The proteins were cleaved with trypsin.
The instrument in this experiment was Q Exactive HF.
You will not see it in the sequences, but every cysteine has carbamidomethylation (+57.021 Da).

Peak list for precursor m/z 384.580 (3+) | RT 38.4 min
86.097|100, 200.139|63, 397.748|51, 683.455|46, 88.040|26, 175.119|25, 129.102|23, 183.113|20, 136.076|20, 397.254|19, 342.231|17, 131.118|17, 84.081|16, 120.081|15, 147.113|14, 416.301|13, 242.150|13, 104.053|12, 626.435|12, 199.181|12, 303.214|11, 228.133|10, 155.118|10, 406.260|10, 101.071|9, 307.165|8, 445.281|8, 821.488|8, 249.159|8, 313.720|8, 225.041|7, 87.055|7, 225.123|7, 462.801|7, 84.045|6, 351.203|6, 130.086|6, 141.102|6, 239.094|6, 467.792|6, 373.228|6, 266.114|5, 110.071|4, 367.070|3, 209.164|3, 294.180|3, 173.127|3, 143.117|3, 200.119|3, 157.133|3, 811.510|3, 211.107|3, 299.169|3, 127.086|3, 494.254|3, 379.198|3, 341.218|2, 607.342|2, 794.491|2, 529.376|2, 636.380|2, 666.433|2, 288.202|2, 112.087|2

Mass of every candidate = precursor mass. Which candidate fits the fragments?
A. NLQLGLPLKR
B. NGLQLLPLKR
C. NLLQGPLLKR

NLLQGPLLKR, option C. Matched b and y ions by option: 9 for A, 5 for B and 13 for C.

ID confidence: very high, 99%
Peak labels: y1 +R = 175.119, y2 +K = 303.214, y3 +L = 416.301, y4 +L = 529.376, y5 +P = 626.435, y5 2+ = 313.720, y6 +G = 683.455, y6 2+ = 342.231, y7 +Q = 811.510, y7 2+ = 406.260, y8 2+ +L = 462.801, b2 +NL = 228.133, b3 +L = 341.218, y6-NH3 = 666.433, y7-NH3 = 794.491, y7-NH3 2+ = 397.748, b2-NH3 = 211.107, a1 = 87.055, a2 = 200.139, internal LQ = 242.150, internal LQG = 299.169, Imm-Q-NH3 = 84.045, Imm-K-NH3 = 84.081, Imm-L/I = 86.097, Imm-Q = 101.071, Imm-R-NH3 = 112.087